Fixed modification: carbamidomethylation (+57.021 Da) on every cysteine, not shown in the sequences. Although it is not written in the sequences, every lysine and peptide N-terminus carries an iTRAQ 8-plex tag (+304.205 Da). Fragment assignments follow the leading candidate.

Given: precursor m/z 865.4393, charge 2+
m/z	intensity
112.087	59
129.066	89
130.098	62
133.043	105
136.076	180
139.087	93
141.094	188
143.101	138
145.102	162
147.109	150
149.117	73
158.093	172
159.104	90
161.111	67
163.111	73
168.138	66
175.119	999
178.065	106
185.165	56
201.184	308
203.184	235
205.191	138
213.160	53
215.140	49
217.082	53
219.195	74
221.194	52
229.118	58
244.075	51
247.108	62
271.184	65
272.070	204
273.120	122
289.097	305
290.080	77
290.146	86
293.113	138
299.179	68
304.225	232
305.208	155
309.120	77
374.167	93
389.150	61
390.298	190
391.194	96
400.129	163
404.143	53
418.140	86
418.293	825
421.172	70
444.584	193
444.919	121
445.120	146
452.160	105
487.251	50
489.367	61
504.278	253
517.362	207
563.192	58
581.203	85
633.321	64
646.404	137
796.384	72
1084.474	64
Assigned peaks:
| m/z | ion |
|---|---|
| 175.119 | y1 +R |
| 290.146 | y2 +D |
| 391.194 | y3 +T |
| 504.278 | y4 +L |
| 633.321 | y5 +E |
| 796.384 | y6 +Y |
| 1084.474 | y8 +CQ |
| 418.293 | b1 +L |
| 517.362 | b2 +V |
| 646.404 | b3 +E |
| 158.093 | y1-NH3 |
| 273.120 | y2-NH3 |
| 374.167 | y3-NH3 |
| 487.251 | y4-NH3 |
| 390.298 | a1 |
| 489.367 | a2 |
| 215.140 | int. LT |
| 217.082 | int. TD |
| 229.118 | int. VE |
| 272.070 | int. EC-H2O |
| 289.097 | int. CQ |
| 290.080 | int. EC |
| 293.113 | int. YE |
| 389.150 | int. VEC |
| 400.129 | int. ECQ-H2O |
| 418.140 | int. ECQ |
| 421.172 | int. QYE |
| 452.160 | int. CQY |
| 581.203 | int. ECQY |
| 112.087 | immonium R-NH3 |
| 133.043 | immonium C(cam) |
| 136.076 | immonium Y |
| 305.208 | tag ion |
Peptide candidates:
1) LVECQYELTDR, 99%
PTMs: only the fixed ones
Formula: C67[13C]7H120N19[15N]O25S
Monoisotopic mass: 1728.8659 Da
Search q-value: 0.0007
Stretches of unproven order: C4-Q5

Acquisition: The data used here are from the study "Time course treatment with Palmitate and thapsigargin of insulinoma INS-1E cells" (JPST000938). Sample species: Rattus rattus. Sample details: material: INS-1E insulinoma cells; strain: INS-1E. The peptides result from digestion with trypsin. MS/MS on LTQ Orbitrap Velos, fragmentation by HCD.